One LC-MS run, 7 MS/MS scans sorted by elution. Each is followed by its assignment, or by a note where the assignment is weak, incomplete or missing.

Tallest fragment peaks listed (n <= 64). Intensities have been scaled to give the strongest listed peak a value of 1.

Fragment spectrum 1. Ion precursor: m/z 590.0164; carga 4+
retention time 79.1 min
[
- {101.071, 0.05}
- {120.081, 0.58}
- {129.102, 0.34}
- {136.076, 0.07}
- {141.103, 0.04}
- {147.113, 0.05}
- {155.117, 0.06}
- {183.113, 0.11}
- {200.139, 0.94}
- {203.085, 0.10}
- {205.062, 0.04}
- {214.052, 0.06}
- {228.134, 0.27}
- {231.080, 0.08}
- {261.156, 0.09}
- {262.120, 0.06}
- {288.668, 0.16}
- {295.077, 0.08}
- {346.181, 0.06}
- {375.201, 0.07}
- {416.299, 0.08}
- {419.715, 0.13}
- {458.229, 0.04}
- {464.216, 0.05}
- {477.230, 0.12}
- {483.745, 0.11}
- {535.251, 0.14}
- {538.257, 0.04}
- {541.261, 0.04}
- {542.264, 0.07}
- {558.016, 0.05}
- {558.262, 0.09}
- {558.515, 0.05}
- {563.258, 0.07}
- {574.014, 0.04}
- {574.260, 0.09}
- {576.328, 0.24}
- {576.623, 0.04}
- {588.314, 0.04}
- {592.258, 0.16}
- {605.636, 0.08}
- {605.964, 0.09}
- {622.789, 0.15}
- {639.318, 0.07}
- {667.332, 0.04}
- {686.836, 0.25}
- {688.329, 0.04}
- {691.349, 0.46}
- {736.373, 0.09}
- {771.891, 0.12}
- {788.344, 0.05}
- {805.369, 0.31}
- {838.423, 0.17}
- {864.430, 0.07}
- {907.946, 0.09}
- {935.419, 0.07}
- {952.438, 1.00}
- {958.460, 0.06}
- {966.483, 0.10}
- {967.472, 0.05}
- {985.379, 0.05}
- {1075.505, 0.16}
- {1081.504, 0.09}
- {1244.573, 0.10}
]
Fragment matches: 147.113 is y1 +K | 416.299 is y3 +LR | 576.328 is y4 +C(cam) | 288.668 is y4++ | 691.349 is y5 +D | 346.181 is y5++ | 838.423 is y6 +F | 419.715 is y6++ | 966.483 is y8 +GA | 483.745 is y8++ | 1081.504 is y9 +D | 541.261 is y9++ | 1244.573 is y10 +Y | 622.789 is y10++ | 686.836 is y11++ +K | 458.229 is y11+++ | 736.373 is y12++ +V | 771.891 is y13++ +A | 864.430 is y15++ +GQ | 576.623 is y15+++ | 907.946 is y16++ +S | 605.636 is y16+++ | 958.460 is y17++ +T | 639.318 is y17+++ | 688.329 is y18+++ +M(ox) | 295.077 is b2 +M(diox)M | 985.379 is b9 | 129.102 is y1-H2O | 200.139 is y3-NH3++ | 574.014 is p-CH4SO++++ | 464.216 is internal-KYDG | 101.071 is imm. Q | 120.081 is imm. F | 136.076 is imm. Y | 574.260 is p-CH4SO++++ isotope
Best hit: M(diox)MM(ox)TSGQAVKYDGAFDC(cam)LRK
Estimated confidence: 0.45
Next best: MM(diox)M(ox)TSGQAVKYDGAFDC(cam)LRK - 0.40; something unlisted - 0.15
Same sequence; the site is what is uncertain.
Protein's organism: Saccharomyces cerevisiae
Measured neutral mass: 2356.036 Da

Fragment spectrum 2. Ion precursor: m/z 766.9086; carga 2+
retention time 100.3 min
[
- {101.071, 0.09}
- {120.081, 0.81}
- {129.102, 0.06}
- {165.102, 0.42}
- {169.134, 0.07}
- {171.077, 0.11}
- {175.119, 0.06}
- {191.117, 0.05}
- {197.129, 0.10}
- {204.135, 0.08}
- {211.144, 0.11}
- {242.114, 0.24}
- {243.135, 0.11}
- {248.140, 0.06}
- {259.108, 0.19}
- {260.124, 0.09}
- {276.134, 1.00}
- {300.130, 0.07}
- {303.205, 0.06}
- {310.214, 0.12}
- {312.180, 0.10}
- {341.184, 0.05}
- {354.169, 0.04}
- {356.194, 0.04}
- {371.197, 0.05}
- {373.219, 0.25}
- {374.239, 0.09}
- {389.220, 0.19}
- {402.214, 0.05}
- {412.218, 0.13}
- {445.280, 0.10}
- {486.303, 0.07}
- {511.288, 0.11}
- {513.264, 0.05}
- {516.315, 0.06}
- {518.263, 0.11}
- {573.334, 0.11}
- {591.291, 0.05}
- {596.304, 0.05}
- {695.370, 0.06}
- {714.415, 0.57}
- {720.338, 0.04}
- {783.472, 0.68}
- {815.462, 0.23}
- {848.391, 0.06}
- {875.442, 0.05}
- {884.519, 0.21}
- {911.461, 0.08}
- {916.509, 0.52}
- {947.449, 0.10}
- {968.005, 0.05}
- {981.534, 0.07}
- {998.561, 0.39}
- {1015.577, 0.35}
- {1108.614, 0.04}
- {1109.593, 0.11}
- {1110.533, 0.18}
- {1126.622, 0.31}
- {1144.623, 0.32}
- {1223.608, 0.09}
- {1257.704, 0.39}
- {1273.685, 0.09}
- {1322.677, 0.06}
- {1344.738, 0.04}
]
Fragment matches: 175.119 is y1 +R | 373.219 is y3 +PT | 486.303 is y4 +L | 573.334 is y5 +S | 783.472 is y7 +PL | 884.519 is y8 +T | 998.561 is y9 +N | 1126.622 is y10 +Q | 1273.685 is y11 +F | 260.124 is b3 +STA | 356.194 is y3-NH3 | 981.534 is y9-NH3 | 1108.614 is y10-H2O | 1109.593 is y10-NH3 | 171.077 is b2-H2O | 242.114 is b3-H2O | 101.071 is imm. Q | 120.081 is imm. F
Best hit: STAFQNTPLSLPTR
Estimated confidence: 0.99
Next best: none
Protein's organism: Saccharomyces cerevisiae
Measured neutral mass: 1531.803 Da

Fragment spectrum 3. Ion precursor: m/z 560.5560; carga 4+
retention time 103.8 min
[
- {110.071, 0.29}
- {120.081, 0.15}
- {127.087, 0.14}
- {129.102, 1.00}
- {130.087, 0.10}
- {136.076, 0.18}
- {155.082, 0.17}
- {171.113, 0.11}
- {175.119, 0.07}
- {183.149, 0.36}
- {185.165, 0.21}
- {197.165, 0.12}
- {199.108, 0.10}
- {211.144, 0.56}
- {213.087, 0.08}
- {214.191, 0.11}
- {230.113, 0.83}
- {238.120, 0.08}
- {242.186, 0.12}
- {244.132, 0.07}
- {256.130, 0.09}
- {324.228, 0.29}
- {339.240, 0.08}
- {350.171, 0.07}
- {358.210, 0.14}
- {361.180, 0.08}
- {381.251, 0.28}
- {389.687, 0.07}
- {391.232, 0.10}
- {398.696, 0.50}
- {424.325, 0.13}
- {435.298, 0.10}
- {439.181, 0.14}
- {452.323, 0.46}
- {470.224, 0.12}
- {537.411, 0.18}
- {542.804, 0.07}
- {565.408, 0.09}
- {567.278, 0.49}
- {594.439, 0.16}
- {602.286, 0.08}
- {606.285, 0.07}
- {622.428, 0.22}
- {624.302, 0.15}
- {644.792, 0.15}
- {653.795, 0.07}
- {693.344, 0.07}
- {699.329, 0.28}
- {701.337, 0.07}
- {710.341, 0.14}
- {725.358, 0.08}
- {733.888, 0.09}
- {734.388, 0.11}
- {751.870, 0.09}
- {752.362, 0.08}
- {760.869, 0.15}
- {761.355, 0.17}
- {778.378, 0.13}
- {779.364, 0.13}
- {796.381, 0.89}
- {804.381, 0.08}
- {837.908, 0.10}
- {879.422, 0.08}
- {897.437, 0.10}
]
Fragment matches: nothing assigned
Best hit: unassigned
Measured neutral mass: 2238.195 Da

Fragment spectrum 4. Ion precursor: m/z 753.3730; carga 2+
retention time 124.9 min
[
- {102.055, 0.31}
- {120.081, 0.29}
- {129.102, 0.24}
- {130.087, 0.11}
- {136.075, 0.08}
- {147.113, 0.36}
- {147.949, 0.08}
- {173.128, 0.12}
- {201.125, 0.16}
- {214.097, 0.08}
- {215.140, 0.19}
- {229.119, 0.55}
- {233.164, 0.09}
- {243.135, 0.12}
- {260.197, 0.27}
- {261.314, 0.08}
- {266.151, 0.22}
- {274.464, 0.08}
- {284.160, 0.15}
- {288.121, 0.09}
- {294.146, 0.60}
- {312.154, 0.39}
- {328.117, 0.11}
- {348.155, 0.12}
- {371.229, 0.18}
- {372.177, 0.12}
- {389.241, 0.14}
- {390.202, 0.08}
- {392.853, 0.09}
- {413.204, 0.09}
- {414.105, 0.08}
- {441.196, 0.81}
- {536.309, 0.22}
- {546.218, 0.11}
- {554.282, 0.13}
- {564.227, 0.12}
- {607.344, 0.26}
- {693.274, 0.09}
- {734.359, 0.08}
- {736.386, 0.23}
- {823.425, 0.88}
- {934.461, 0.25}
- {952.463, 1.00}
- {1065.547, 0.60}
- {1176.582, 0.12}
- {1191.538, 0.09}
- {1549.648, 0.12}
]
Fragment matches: 147.113 is y1 +K | 260.197 is y2 +L | 389.241 is y3 +E | 536.309 is y4 +F | 607.344 is y5 +A | 736.386 is y6 +E | 823.425 is y7 +S | 952.463 is y8 +E | 1065.547 is y9 +L | 312.154 is b3 +ET(-h2o)V | 441.196 is b4 +E | 554.282 is b5 +L | 129.102 is y1-H2O | 130.087 is y1-NH3 | 371.229 is y3-H2O | 934.461 is y8-H2O | 1176.582 is y10-H2O | 294.146 is b3-H2O | 102.055 is a1 | 284.160 is a3 | 413.204 is a4 | 201.125 is internal-VE-CO | 215.140 is internal-EL-CO | 229.119 is internal-VE | 243.135 is internal-EL | 288.121 is internal-SEA | 348.155 is internal-EAF | 372.177 is internal-ELE | 390.202 is internal-FEL | 120.081 is imm. F
Best hit: ET(-h2o)VELESEAFELK
Estimated confidence: 0.50
Next best: E(-h2o)TVELESEAFELK - 0.35; something unlisted - 0.15
Same sequence; the site is what is uncertain.
Protein's organism: Saccharomyces cerevisiae
Measured neutral mass: 1504.731 Da

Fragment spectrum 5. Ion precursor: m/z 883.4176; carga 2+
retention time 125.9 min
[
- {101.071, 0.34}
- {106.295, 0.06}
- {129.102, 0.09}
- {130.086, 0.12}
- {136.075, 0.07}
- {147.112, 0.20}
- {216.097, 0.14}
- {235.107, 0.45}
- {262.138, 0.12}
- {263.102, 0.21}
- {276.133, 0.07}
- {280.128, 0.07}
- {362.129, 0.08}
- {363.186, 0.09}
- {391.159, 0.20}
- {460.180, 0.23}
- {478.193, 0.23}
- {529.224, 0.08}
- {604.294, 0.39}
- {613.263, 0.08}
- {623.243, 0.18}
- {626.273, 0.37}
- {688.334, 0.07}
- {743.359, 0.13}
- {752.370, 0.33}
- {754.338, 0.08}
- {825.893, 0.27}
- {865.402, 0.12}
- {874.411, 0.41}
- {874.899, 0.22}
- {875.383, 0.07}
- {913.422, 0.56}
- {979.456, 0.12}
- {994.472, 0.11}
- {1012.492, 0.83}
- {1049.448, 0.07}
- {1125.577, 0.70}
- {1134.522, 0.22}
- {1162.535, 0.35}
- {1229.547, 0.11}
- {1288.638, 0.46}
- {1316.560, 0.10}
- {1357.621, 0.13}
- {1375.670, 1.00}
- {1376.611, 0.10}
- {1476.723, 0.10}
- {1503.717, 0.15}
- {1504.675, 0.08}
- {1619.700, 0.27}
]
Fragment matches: nothing assigned
Best hit: no confident match
Measured neutral mass: 1764.821 Da

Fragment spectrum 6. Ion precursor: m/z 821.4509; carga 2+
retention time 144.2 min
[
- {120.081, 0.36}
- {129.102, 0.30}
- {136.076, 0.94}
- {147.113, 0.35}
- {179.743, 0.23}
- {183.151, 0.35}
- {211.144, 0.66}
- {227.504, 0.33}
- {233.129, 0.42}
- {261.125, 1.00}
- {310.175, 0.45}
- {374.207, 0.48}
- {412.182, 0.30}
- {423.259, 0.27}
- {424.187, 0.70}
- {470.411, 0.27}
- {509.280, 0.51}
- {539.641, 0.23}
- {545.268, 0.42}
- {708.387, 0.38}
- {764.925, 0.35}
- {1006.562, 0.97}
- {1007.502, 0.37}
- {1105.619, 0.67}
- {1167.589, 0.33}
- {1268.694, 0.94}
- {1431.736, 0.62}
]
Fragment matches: 147.113 is y1 +K | 310.175 is y2 +Y | 423.259 is y3 +L | 708.387 is y6 +ADV | 1006.562 is y9 +NAL | 1105.619 is y10 +V | 1268.694 is y11 +Y | 1431.736 is y12 +Y | 211.144 is b2 +LP | 374.207 is b3 +Y | 129.102 is y1-H2O | 183.151 is a2 | 233.129 is internal-PY-CO | 261.125 is internal-PY | 424.187 is internal-PYY | 136.076 is imm. Y
Best hit: LPYYVNALADVLYK
Estimated confidence: 0.99
Next best: none
Protein's organism: Saccharomyces cerevisiae
Measured neutral mass: 1640.887 Da

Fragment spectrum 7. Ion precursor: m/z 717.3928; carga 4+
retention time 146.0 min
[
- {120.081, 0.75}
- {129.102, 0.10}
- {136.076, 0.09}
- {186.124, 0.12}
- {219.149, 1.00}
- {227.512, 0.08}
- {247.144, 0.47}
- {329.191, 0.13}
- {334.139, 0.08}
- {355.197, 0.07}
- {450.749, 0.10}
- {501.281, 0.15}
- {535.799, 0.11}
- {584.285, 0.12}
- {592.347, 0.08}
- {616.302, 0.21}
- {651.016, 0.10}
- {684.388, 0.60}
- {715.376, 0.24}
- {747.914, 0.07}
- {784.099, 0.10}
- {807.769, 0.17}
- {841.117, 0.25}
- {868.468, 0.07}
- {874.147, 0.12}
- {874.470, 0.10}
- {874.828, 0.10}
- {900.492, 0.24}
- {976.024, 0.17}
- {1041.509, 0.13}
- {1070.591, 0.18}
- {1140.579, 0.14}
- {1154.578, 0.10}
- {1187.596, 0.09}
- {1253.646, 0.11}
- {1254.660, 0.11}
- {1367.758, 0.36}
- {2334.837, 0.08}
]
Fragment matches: 329.191 is y3 +PGR | 501.281 is y5 +AT | 616.302 is y6 +D | 715.376 is y7 +V | 900.492 is y8 +K(cam) | 450.749 is y8++ | 1070.591 is y10 +GI | 535.799 is y10++ | 592.347 is y11++ +L | 1367.758 is y13 +PS | 684.388 is y13++ | 976.024 is y18++ | 651.016 is y18+++ | 841.117 is y24+++ | 874.147 is y25+++ +V | 247.144 is b2 +FV | 219.149 is a2 | 334.139 is internal-DFA | 355.197 is internal-PSLG | 120.081 is imm. F
Best hit: FVVTAADVIHDFAIPSLGIK(cam)VDATPGR
Estimated confidence: 0.40
Next best: something unlisted - 0.60
Measured neutral mass: 2865.542 Da

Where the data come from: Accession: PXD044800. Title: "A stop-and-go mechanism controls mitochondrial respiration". Taxon: Saccharomyces cerevisiae. The sample: material: mitochondria. Digested with trypsin. MS/MS acquired on Orbitrap Exploris 480.